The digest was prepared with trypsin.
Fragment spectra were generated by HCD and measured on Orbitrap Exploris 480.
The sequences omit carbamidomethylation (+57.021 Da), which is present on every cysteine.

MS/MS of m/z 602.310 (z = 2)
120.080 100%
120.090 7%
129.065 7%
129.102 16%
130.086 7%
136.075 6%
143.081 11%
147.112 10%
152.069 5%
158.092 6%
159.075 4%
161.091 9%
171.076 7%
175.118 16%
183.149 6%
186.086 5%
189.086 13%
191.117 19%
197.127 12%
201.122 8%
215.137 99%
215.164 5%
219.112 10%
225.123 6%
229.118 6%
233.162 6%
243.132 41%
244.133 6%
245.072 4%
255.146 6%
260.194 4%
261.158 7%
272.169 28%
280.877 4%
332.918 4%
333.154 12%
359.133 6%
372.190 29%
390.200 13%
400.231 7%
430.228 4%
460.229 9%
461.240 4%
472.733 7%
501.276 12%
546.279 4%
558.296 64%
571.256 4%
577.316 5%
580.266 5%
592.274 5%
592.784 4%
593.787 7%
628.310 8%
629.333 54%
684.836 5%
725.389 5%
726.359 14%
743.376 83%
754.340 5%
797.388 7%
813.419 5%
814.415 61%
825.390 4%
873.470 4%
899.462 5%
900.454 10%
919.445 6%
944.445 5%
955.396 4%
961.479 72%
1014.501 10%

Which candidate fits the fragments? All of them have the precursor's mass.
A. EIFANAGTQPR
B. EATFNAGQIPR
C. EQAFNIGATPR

A
b and y ions matched: 13 for A, 2 for B and 3 for C.

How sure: very high, 99%
Annotated peaks: 120.08 F immonium; 215.14 a2+; 743.38 y7+; 961.48 y9+; 558.30 y5+; 814.42 y8+; 629.33 y6+; 243.13 b2+; 372.19 y7++; 272.17 y2+; 191.12 internal FA-CO; 175.12 y1+; 390.20 b3+; 501.28 y4+; 333.15 internal FAN; 219.11 internal FA; 628.31 b6-H2O+; 593.79 prec-NH3++; 129.07 internal AG; 797.39 y8-NH3+; 400.23 y3+; 472.73 y9-NH3++; 261.16 internal IF; 158.09 y1-NH3+; 255.15 y2-NH3+; 233.16 internal IF-CO; 225.12 b2-H2O+; 186.09 internal AN; 944.45 y9-NH3+; 461.24 b4+; 159.08 internal GT